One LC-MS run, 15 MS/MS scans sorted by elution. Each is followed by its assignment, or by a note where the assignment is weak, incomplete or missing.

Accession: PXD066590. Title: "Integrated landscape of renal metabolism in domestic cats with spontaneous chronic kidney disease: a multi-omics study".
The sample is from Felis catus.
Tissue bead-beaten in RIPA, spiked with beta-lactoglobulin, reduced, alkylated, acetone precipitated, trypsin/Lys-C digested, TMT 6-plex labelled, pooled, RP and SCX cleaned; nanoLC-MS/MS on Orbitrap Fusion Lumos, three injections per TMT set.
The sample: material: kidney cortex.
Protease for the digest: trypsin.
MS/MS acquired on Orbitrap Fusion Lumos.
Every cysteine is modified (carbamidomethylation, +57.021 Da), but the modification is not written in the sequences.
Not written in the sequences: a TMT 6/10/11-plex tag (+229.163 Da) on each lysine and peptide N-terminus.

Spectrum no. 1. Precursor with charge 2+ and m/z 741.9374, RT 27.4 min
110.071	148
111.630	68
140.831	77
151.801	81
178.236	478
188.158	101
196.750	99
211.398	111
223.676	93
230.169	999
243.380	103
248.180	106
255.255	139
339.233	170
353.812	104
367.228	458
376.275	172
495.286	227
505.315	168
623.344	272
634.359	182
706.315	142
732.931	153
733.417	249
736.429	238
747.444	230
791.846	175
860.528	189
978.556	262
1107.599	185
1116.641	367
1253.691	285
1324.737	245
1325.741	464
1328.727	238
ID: HQQLLEEK 99%
PTMs: only the fixed ones; Protein: Myosin heavy chain 10 (MYH10, A0ABI7Z1Y0); Position in protein: 903-910
What each peak is:
- immonium H, 110.071
- intact tag, 230.169
- a1, 339.233
- b1, 367.228
- y1, 376.275
- b2, 495.286
- y2, 505.315
- b3, 623.344
- y3, 634.359
- precursor-H2O^2+, 732.931
- precursor-NH3^2+, 733.417
- b4, 736.429
- y4, 747.444
- y5, 860.528
- b6, 978.556
- b7, 1107.599
- y7, 1116.641

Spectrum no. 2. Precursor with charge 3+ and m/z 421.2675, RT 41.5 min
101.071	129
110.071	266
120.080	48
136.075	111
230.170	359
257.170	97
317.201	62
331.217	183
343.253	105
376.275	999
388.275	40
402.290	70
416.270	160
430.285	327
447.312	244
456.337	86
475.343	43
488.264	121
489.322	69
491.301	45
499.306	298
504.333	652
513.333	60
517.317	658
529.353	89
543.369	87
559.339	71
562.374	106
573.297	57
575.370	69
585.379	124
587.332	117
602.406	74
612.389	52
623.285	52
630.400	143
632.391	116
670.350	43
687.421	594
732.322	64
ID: TVSLGAGAK 99%
PTMs: only the fixed ones; Protein: Nucleophosmin (NPM1, A0ABI7YET5); Position in protein: 46-54
What each peak is:
- intact tag, 230.170
- b1, 331.217
- y1, 376.275
- a2, 402.290
- b2, 430.285
- y2, 447.312
- a3, 489.322
- b3-H2O, 499.306
- y3, 504.333
- b3, 517.317
- y4, 575.370
- a4, 602.406
- b4-H2O, 612.389
- b4, 630.400
- y5, 632.391
- b5, 687.421

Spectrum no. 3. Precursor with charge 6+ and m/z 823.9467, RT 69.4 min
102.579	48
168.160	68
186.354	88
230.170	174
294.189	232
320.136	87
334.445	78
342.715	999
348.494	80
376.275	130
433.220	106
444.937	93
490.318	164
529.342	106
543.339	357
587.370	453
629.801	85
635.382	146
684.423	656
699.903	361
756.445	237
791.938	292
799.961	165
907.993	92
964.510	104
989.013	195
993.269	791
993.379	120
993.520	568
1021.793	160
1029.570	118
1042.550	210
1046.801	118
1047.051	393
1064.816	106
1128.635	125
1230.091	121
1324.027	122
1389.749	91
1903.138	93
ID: KPVSSQPSELSSESSGISKPEEGRPAGSVTGNDITAPPNK 90%
PTMs: only the fixed ones; Protein: Microtubule-associated protein (MAP4, C6ZLB4); Position in protein: 635-674
What each peak is:
- intact tag, 230.170
- y3^2+, 294.189
- y4^2+, 342.715
- y1, 376.275
- y2, 490.318
- b6^2+, 543.339
- y3, 587.370
- b8^2+, 635.382
- y4, 684.423
- b9^2+, 699.903
- b10^2+, 756.445
- b11^2+, 799.961
- b13^2+, 907.993
- y19-NH3^2+, 1047.051
- b33^3+, 1324.027

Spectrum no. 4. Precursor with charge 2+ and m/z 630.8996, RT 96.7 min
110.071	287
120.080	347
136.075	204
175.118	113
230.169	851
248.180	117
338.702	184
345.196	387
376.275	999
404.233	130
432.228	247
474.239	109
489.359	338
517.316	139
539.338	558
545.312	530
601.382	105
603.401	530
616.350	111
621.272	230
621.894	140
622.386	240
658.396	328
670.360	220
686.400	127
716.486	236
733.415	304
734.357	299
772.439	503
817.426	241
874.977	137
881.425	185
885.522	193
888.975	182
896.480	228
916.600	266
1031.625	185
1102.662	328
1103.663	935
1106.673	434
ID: DSLINLK 99%
PTMs: only the fixed ones
What each peak is:
- intact tag, 230.169
- b1, 345.196
- y1, 376.275
- a2, 404.233
- b2, 432.228
- y2, 489.359
- a3, 517.316
- b3, 545.312
- y3, 603.401
- precursor-H2O^2+, 621.894
- precursor-NH3^2+, 622.386
- b4, 658.396
- y4, 716.486
- b5, 772.439
- b6, 885.522
- y6, 916.600

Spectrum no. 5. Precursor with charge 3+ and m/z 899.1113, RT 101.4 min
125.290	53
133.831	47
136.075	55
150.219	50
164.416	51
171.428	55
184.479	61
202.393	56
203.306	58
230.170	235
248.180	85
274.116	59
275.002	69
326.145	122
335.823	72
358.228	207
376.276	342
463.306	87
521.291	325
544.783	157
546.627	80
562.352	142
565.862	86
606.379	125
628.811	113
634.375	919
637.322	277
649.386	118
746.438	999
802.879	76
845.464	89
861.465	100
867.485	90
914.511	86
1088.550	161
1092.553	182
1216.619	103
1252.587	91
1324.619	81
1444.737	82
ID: QYLPNNEQGVACSGSDPSWK 99%
PTMs: only the fixed ones; Protein: Probable cytosolic iron-sulfur protein assembly protein CIAO1 (CIAO1, A0ABI7YKM7); Position in protein: 223-242
What each peak is:
- immonium Y, 136.075
- intact tag, 230.170
- int. SW, 274.116
- int. PNN, 326.145
- b1, 358.228
- y1, 376.276
- b2, 521.291
- y2, 562.352
- a3, 606.379
- b3, 634.375
- y3, 649.386
- y4, 746.438
- b5, 845.464
- y5, 861.465
- b7, 1088.550
- y8, 1092.553
- b8, 1216.619
- y9, 1252.587

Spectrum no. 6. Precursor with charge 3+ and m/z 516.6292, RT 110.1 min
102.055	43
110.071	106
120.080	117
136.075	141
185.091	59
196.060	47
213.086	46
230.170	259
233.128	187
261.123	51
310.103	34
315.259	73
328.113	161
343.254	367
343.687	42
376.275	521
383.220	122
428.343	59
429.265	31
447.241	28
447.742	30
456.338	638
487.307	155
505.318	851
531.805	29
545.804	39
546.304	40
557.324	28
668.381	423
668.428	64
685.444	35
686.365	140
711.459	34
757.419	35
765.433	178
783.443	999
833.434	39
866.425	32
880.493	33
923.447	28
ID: LLPDDPYEK 99%
PTMs: only the fixed ones; Protein: Glutathione-dependent dehydroascorbate reductase (GSTO1, A0ABI7VZF3); Position in protein: 210-218
What each peak is:
- immonium E, 102.055
- immonium Y, 136.075
- int. PD-CO, 185.091
- int. PD, 213.086
- intact tag, 230.170
- int. PY-CO, 233.128
- int. PY, 261.123
- a1, 315.259
- int. PDD, 328.113
- b1, 343.254
- y1, 376.275
- y4^2+, 383.220
- a2, 428.343
- b2, 456.338
- y2-H2O, 487.307
- y2, 505.318
- y3, 668.381
- y4, 765.433
- b5, 783.443
- b6, 880.493

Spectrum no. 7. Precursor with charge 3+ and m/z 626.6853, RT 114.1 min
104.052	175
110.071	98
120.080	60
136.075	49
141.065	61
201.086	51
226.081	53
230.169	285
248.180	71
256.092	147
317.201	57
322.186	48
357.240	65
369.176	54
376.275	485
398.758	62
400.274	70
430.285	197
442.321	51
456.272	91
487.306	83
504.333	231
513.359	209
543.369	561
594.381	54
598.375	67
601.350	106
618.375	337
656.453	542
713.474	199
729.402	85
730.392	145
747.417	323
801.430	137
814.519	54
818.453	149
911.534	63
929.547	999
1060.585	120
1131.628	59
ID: SLLLGTDMAENQK 99%
PTMs: only the fixed ones; Protein: Pyridine nucleotide-disulfide oxidoreductase domain-containing protein 2 (PYROXD2, A0ABI7YAR8); Position in protein: 134-146
What each peak is:
- immonium M, 104.052
- int. AE, 201.086
- intact tag, 230.169
- b1, 317.201
- y1, 376.275
- b2, 430.285
- y2-NH3, 487.306
- y2, 504.333
- b3, 543.369
- y3-NH3, 601.350
- y3, 618.375
- b4, 656.453
- b5, 713.474
- y4-H2O, 729.402
- y4-NH3, 730.392
- y4, 747.417
- y5-NH3, 801.430
- b6, 814.519
- y5, 818.453
- b7-H2O, 911.534
- b7, 929.547
- b8, 1060.585
- b9, 1131.628

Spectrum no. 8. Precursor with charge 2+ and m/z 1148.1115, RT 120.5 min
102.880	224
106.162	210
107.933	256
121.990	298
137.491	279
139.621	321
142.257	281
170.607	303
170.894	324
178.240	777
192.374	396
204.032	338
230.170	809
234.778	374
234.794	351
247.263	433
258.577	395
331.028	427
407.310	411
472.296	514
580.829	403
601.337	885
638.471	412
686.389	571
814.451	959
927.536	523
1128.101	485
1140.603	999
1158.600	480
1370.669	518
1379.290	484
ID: IEEVNLPDNINEGQVQVR 90%
PTMs: only the fixed ones; Protein: Prostaglandin reductase 2 (PTGR2, A0ABI8A830); Position in protein: 83-100
What each peak is:
- intact tag, 230.170
- b2, 472.296
- b3, 601.337
- y6, 686.389
- b5, 814.451
- b6, 927.536

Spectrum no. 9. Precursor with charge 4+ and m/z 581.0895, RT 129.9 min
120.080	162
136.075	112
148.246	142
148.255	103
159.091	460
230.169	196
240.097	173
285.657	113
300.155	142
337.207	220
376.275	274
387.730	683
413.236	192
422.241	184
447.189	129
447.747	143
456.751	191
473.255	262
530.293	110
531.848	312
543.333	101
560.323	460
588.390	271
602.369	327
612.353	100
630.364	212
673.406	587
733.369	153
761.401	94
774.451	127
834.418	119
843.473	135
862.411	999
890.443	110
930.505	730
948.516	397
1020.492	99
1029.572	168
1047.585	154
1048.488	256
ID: AIESMEQQLSELKK 90%
PTMs: only the fixed ones; Protein: Nucleoprotein TPR (TPR, A0ABI7WAT2); Position in protein: 1161-1174
What each peak is:
- intact tag, 230.169
- y1, 376.275
- y5^2+, 531.848
- b3, 543.333
- y6^2+, 588.390
- a4, 602.369
- b4-H2O, 612.353
- b4, 630.364
- b5, 761.401
- precursor^3+, 774.451
- b6, 890.443

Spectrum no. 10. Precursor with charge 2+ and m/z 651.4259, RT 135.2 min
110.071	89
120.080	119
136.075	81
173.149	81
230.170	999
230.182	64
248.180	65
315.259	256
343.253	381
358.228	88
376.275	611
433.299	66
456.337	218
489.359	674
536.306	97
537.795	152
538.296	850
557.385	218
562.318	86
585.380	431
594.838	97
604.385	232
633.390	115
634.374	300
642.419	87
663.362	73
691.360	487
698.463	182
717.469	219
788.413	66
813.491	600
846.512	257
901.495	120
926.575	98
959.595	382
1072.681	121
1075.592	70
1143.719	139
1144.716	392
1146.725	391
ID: LLEIDLK 99%
PTMs: only the fixed ones; Protein: RRM domain-containing protein (SRSF6, A0ABI7YSI5); Position in protein: 28-34
What each peak is:
- intact tag, 230.170
- a1, 315.259
- b1, 343.253
- y1, 376.275
- b2, 456.337
- y2, 489.359
- a3, 557.385
- b3, 585.380
- y3, 604.385
- precursor-H2O^2+, 642.419
- b4, 698.463
- y4, 717.469
- b5, 813.491
- y5, 846.512
- b6, 926.575
- y6, 959.595

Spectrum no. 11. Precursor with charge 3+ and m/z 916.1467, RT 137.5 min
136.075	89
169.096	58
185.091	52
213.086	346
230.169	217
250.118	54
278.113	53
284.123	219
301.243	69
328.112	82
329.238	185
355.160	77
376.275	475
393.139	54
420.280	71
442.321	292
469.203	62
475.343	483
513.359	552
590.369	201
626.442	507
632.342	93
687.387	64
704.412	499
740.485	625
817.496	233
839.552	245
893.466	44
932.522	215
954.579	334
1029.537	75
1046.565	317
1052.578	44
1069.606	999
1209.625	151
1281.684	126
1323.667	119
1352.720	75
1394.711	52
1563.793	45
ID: VIAINVDDPDAANYNDINDVK 99%
PTMs: only the fixed ones; Protein: inorganic diphosphatase (PPA1, A0ABI7YW96); Position in protein: 156-176
What each peak is:
- immonium Y, 136.075
- int. DP-CO, 185.091
- int. DP, 213.086
- intact tag, 230.169
- int. NY-CO, 250.118
- int. NY, 278.113
- int. PDA, 284.123
- a1, 301.243
- int. DDP, 328.112
- b1, 329.238
- int. PDAA, 355.160
- y1, 376.275
- int. YND, 393.139
- b2, 442.321
- int. PDAAN, 469.203
- y2, 475.343
- b3, 513.359
- y3, 590.369
- b4, 626.442
- y4-NH3, 687.387
- y4, 704.412
- b5, 740.485
- y5, 817.496
- b6, 839.552
- y6, 932.522
- b7, 954.579
- y7-NH3, 1029.537
- y7, 1046.565
- b8-NH3, 1052.578
- b8, 1069.606
- y8, 1209.625
- b10, 1281.684
- y9, 1323.667
- b11, 1352.720
- y10, 1394.711

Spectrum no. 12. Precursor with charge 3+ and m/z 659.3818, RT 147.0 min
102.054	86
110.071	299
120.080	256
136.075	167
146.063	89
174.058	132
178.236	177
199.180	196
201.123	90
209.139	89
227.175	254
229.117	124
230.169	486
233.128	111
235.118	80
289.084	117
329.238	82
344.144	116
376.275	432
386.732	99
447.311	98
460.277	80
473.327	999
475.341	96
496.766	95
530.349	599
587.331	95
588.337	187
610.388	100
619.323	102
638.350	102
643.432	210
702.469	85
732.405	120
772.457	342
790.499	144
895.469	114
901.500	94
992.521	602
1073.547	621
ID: VMAGALEGDIFIGPK 50%; or VMAGALEGDLFIGPK 50%
Mass alone cannot separate the I and L versions.
What each peak is under the best match:
- immonium E, 102.054
- immonium F, 120.080
- int. DI-CO, 201.123
- int. DI, 229.117
- intact tag, 230.169
- b1, 329.238
- y1, 376.275
- b2, 460.277
- y2, 473.327
- y3, 530.349
- b4, 588.337
- y4, 643.432
- b6, 772.457
- y5, 790.499
- b7, 901.500
- b9, 1073.547

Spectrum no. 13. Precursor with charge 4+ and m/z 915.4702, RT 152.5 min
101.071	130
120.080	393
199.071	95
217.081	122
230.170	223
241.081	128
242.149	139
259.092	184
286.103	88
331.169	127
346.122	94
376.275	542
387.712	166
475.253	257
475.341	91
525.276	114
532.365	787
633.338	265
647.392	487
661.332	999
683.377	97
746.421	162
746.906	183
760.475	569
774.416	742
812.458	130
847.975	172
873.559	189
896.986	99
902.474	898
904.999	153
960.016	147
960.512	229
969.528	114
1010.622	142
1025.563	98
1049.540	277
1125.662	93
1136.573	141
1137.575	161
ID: GMGWIQFSSEEELQNALQQENHIIDGVK 90%
PTMs: only the fixed ones; Protein: SRA stem-loop interacting RNA binding protein (SLIRP, A0ABI7XXB9); Position in protein: 118-145
What each peak is:
- immonium Q, 101.071
- immonium F, 120.080
- int. SE-H2O, 199.071
- int. SE, 217.081
- intact tag, 230.170
- int. EE-H2O, 241.081
- int. IQ, 242.149
- int. EE, 259.092
- int. SEE, 346.122
- y1, 376.275
- b3, 475.253
- y2, 475.341
- y3, 532.365
- a4, 633.338
- y4, 647.392
- b4, 661.332
- a5, 746.421
- y11-NH3^2+, 746.906
- y5, 760.475
- b5, 774.416
- y6, 873.559
- b6, 902.474
- y15-NH3^2+, 960.016
- y15-NH3^2+ M+1, 960.512
- y7, 1010.622
- b7, 1049.540
- b8, 1136.573
- b8 M+1, 1137.575

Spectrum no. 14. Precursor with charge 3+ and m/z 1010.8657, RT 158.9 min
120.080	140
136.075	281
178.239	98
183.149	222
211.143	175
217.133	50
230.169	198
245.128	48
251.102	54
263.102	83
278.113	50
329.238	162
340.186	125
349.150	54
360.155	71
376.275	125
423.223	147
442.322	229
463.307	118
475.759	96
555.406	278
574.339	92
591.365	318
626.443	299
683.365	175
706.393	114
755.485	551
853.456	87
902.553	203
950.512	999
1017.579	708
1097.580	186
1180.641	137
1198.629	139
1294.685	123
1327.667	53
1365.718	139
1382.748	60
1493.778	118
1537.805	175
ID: VILAEFDYNAQPLETFPFDQSK 99%
PTMs: only the fixed ones; Protein: FAD/NAD(P)-binding domain-containing protein (CBLIF, A0ABI7X8H4); Position in protein: 465-486
What each peak is:
- immonium F, 120.080
- immonium Y, 136.075
- int. PL-CO, 183.149
- int. PL, 211.143
- int. FP-CO, 217.133
- intact tag, 230.169
- int. FP, 245.128
- int. FD, 263.102
- int. YN, 278.113
- b1, 329.238
- int. PLE, 340.186
- int. YNA, 349.150
- int. PFD, 360.155
- y1, 376.275
- b2, 442.322
- y2, 463.307
- y6^2+, 475.759
- b3, 555.406
- y3-NH3, 574.339
- y3, 591.365
- b4, 626.443
- y4, 706.393
- b5, 755.485
- y5, 853.456
- b6, 902.553
- y6, 950.512
- b7, 1017.579
- y7, 1097.580
- b8, 1180.641
- y8, 1198.629
- b9, 1294.685
- y9, 1327.667
- b10, 1365.718
- b11, 1493.778
- y11, 1537.805

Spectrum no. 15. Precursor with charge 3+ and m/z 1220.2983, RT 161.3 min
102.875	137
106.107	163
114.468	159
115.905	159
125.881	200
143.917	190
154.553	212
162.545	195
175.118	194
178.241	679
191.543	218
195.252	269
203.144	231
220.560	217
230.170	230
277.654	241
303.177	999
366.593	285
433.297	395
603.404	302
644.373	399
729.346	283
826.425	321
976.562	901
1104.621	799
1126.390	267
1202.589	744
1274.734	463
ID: SAFGFSVASIGDINQDGFQDVAVGAPFEGLGK 60%; or none of these 40%
What each peak is:
- intact tag, 230.170
- y2, 433.297
- y4, 603.404
- b6, 826.425
- y7, 976.562
- y9, 1104.621
- y11, 1274.734